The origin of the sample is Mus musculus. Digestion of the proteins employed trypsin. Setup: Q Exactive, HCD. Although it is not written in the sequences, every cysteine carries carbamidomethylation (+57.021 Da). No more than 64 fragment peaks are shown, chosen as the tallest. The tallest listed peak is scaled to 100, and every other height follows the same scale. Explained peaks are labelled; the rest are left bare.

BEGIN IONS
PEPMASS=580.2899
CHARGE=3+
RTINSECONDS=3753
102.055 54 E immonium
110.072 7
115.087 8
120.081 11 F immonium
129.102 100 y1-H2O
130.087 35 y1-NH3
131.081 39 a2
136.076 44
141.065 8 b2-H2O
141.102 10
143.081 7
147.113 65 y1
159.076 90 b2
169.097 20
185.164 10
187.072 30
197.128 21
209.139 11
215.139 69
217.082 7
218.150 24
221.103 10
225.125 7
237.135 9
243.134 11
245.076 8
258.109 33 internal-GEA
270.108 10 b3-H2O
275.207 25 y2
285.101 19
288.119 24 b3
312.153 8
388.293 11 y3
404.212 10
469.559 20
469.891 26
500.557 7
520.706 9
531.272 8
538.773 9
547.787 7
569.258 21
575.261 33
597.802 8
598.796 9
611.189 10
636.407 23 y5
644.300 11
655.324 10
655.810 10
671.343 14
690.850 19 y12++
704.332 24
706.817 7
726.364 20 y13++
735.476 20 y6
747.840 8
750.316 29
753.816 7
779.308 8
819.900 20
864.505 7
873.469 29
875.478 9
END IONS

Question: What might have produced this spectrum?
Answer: TGEAADENSEVTFIKK [0.99]